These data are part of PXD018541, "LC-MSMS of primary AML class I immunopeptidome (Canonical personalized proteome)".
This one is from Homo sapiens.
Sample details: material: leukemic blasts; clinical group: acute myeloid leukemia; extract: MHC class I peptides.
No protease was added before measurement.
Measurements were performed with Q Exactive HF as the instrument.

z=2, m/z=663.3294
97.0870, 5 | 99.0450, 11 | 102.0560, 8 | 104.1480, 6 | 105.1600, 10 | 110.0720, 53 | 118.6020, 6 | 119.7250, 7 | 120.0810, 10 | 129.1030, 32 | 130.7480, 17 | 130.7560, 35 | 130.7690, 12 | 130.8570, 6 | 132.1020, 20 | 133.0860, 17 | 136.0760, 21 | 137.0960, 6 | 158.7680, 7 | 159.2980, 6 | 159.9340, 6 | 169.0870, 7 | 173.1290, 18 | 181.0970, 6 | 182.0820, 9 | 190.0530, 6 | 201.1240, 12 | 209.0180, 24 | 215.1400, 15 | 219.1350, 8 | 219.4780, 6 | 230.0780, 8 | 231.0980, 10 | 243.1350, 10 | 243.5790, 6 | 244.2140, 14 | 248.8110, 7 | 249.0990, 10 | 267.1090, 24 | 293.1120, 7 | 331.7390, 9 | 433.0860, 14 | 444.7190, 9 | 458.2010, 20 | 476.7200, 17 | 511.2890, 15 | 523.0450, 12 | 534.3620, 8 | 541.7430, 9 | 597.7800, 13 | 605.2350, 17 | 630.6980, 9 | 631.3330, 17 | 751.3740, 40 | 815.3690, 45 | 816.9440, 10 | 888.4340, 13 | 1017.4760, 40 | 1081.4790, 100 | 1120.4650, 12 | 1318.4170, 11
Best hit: REGDM(ox)PIHELL
Confidence: near certain
Elemental formula: C56H92N16O19S
Calculated monoisotopic mass: 1324.6445 Da
Precursor error: -0.2 ppm
From protein: Mesoderm induction early response protein 1 (MIER1, Q8N108)
Protein's organism: Homo sapiens
Annotated peaks:
- y1, 132.1020
- y4, 511.2890
- b4, 458.2010
- b5, 605.2350
- b7, 815.3690
- b8(2+), 476.7200
- b9, 1081.4790
- b10(2+), 597.7800
- b7-CH4SO, 751.3740
- b8-CH4SO, 888.4340
- b9-CH4SO, 1017.4760
- p-CH4SO(2+), 631.3330
- immonium E, 102.0560
- immonium H, 110.0720